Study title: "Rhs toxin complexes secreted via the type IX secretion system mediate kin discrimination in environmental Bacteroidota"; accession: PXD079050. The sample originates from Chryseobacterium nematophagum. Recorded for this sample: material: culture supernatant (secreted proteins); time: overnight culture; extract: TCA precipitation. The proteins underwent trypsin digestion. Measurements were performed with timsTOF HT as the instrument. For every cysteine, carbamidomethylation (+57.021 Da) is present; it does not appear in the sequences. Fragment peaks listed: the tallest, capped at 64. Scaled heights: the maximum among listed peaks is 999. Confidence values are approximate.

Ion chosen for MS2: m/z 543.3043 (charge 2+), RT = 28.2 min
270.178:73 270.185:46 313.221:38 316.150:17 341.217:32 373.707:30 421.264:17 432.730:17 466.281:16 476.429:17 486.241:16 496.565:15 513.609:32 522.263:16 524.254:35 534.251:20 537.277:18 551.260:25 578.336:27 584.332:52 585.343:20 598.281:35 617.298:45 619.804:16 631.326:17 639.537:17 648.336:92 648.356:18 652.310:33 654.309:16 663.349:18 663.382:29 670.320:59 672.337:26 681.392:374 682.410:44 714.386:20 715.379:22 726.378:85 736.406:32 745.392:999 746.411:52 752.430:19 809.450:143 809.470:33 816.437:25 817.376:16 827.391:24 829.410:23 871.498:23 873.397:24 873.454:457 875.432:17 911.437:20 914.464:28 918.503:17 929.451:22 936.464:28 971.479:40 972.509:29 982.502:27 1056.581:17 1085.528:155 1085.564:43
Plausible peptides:
1. LVGAPPM[Oxidation]SLGK | 99%
Mods: oxidation on M7 | Formula: C48H84N12O14S | Calculated mass: 1084.5951 Da | Intensity explained: 60% | Cleavages seen: 5 of 10 | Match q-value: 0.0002 | Neutral mass: 1084.594 Da | Order not fixed by the main ion series: P6-K11
Peak labels: 648.336 y6+, 745.392 y7+, 816.437 y8+, 873.454 y9+, 972.509 y10+, 270.178 b3+, 341.217 b4+, 534.251 y5-NH3+, 681.392 y7-CH4SO+, 752.430 y8-CH4SO+, 809.450 y9-CH4SO+, 313.221 a4+